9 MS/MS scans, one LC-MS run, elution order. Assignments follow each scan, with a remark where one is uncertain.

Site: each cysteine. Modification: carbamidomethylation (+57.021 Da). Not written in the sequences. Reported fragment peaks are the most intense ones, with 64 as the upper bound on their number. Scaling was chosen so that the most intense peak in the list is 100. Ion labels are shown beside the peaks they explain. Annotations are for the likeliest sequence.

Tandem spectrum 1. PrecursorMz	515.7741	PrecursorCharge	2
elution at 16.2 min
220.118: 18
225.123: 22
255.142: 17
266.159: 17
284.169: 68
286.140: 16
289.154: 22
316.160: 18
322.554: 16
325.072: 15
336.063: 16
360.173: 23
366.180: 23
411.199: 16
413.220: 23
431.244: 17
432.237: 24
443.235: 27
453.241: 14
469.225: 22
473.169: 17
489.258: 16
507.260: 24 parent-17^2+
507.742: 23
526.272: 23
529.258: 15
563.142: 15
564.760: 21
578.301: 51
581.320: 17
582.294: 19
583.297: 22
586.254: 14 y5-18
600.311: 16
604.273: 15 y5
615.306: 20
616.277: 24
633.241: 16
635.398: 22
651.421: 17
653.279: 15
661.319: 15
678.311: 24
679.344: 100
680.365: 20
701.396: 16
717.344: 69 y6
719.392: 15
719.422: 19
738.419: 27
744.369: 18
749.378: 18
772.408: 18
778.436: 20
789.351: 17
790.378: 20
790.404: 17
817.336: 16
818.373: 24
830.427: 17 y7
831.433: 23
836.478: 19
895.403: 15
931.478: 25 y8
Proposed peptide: VTILEADNR
Match probability: 0.50
Lower-ranked matches: anything else (confidence 0.50)

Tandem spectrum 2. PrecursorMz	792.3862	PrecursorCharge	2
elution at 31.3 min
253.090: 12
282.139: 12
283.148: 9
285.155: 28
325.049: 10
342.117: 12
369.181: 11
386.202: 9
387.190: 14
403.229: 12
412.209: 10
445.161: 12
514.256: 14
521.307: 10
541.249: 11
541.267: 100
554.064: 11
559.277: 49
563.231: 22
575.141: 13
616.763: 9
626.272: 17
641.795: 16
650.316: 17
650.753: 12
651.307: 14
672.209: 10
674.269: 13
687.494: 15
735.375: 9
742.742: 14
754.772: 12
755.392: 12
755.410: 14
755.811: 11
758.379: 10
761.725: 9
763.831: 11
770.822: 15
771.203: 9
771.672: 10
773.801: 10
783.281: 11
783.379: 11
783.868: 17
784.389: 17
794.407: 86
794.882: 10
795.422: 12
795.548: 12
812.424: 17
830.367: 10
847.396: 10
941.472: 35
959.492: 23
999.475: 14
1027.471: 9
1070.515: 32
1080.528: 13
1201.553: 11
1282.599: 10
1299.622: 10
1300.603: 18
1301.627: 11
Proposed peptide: unassigned

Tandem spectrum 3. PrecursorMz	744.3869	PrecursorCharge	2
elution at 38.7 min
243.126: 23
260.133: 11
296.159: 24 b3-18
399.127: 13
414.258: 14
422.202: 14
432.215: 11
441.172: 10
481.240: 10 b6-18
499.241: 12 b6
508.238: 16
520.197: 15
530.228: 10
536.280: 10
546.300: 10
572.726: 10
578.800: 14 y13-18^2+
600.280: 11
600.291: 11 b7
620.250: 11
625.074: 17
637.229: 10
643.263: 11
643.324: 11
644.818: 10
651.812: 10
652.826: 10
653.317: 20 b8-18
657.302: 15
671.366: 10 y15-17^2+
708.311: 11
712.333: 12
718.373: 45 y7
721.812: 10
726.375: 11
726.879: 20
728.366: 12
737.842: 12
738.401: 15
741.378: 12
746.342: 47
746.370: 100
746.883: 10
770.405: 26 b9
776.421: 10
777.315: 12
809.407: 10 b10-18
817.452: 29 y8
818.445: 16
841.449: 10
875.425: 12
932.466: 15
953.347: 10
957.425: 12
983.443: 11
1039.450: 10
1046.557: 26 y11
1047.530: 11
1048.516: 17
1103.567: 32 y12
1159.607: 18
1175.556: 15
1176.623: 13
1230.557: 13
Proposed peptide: ELAAGGTAVGTGLNTR
Match probability: 0.90
Lower-ranked matches: nothing close
Formula: C61H106N20O23
Calculated monoisotopic mass: 1486.7740 Da
Bond coverage: 6 of 15
Cleavage: one end was not made by the enzyme

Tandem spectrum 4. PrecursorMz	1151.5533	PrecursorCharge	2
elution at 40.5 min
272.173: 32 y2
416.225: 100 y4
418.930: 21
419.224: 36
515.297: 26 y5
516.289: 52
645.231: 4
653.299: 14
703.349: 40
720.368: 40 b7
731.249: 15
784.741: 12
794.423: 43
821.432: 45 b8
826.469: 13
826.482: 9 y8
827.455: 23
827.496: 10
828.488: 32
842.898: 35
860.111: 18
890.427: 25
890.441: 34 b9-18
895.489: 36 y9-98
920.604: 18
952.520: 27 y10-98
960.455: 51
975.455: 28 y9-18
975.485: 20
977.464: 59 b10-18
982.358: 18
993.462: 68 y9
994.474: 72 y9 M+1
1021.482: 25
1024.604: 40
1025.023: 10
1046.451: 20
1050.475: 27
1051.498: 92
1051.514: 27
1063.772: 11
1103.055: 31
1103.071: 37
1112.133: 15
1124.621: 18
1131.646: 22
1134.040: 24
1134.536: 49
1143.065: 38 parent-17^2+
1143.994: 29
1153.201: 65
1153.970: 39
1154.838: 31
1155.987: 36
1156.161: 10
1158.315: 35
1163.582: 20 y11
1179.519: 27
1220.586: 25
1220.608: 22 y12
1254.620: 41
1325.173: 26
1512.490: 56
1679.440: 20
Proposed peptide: TTITTTTTSSSGLGS(+79.97)PTIVGSPR
Match probability: 0.85
Lower-ranked matches: anything else (confidence 0.15)
Formula: C92H161N26O40P
Calculated monoisotopic mass: 2301.1101 Da
Bond coverage: 9 of 22

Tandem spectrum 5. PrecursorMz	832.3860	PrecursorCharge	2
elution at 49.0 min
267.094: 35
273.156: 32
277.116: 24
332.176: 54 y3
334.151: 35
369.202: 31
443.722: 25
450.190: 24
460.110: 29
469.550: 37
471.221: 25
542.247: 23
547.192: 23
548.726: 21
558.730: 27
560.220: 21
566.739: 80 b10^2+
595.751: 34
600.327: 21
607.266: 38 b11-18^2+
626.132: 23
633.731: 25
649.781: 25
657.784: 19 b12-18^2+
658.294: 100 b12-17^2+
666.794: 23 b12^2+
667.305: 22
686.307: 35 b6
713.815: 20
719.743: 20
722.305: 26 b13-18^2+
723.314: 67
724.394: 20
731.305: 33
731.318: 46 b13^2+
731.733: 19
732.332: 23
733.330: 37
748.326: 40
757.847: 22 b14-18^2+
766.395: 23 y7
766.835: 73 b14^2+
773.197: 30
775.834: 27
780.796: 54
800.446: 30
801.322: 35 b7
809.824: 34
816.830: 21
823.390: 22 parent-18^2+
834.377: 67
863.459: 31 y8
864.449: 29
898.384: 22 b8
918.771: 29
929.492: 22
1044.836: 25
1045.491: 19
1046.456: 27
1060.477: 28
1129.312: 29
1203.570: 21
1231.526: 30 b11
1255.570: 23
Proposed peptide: RPSANCDPFSVTEAL
Match probability: 0.99
Lower-ranked matches: nothing close
Formula: C70H110N20O25S
Calculated monoisotopic mass: 1662.7672 Da
Bond coverage: 8 of 14
Cleavage: one end was not made by the enzyme

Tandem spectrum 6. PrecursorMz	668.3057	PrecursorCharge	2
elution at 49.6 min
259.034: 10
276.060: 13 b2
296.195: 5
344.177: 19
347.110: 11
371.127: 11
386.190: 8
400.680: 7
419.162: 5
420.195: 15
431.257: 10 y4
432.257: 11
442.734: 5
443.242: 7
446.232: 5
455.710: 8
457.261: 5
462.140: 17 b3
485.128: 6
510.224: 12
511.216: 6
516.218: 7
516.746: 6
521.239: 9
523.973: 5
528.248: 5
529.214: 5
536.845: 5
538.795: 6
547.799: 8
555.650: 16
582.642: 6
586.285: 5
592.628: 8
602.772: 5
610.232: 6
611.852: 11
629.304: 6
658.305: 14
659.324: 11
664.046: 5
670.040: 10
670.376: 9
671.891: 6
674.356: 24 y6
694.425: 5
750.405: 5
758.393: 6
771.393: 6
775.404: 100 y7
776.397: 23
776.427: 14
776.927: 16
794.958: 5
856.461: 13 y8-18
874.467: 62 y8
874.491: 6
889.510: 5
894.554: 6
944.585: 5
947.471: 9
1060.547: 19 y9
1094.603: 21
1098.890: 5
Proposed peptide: DCWVTGWGNIK
Match probability: 0.99
Lower-ranked matches: nothing close
Formula: C60H86N16O17S
Calculated monoisotopic mass: 1334.6078 Da
Bond coverage: 5 of 10
Cleavage: one end was not made by the enzyme

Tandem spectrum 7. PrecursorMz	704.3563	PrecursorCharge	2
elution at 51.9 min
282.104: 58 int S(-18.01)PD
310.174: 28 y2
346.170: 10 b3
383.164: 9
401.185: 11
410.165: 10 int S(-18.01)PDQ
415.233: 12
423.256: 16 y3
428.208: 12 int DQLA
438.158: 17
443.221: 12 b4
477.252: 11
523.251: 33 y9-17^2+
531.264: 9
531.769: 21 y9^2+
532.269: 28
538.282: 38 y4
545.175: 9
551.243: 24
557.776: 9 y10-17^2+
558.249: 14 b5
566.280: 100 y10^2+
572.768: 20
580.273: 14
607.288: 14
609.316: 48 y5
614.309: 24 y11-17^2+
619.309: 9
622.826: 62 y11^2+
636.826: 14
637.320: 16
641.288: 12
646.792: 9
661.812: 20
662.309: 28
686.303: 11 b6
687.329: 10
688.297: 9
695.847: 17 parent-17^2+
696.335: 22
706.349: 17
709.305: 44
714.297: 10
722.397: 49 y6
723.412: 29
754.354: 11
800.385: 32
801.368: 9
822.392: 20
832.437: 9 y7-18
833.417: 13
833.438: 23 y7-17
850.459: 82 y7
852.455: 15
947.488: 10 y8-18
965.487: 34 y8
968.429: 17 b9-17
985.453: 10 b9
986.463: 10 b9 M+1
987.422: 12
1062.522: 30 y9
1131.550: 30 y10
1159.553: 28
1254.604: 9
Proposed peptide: YIS(-18.01)PDQLADLYK
Match probability: 0.90
Lower-ranked matches: nothing close
Formula: C66H98N14O20
Calculated monoisotopic mass: 1406.7082 Da
Bond coverage: 10 of 11

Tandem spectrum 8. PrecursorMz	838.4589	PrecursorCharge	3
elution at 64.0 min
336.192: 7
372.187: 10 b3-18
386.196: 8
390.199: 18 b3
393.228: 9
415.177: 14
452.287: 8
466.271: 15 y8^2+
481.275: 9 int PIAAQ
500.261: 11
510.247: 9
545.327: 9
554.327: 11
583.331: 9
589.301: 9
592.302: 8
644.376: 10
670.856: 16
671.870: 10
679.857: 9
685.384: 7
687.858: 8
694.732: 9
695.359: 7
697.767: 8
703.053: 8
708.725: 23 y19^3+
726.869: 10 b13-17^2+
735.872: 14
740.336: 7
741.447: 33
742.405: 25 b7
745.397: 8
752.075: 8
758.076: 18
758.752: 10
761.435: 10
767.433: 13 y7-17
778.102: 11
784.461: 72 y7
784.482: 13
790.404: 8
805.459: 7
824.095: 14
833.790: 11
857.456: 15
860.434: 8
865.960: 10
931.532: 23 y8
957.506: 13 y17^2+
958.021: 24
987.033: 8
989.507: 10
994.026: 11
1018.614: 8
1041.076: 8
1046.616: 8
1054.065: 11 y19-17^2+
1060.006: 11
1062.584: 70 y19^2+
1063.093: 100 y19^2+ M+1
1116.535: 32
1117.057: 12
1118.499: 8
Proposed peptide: ELFPIAAQVDKEQLFPAAQVK(+43.01)K
Match probability: 0.30
Lower-ranked matches: ELFPIAAQVDKEQLFPAAQVKK(+43.01) (confidence 0.05); anything else (confidence 0.65)
These differ only in where the modification sits.

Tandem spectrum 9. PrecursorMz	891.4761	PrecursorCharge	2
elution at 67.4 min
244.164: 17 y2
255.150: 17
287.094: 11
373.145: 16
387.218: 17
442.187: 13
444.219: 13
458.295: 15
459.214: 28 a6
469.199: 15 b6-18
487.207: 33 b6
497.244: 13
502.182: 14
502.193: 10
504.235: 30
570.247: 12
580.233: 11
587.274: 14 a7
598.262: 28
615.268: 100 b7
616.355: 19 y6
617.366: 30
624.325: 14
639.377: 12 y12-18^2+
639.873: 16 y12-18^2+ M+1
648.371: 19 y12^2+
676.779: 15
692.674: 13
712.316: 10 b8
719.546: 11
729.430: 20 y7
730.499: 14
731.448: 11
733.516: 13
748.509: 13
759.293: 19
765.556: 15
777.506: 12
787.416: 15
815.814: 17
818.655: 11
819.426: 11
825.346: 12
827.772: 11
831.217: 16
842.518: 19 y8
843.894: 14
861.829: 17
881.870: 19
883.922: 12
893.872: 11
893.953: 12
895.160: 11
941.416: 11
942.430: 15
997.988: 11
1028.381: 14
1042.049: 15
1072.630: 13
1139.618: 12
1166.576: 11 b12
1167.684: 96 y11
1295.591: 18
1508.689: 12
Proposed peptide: GN(+0.98)SGGIQPDLLISLTAPK
Match probability: 0.75
Lower-ranked matches: anything else (confidence 0.25)

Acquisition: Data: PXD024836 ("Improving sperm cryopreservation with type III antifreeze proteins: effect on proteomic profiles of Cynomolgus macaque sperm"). The proteins underwent trypsin digestion. The measurements were made on timsTOF Pro.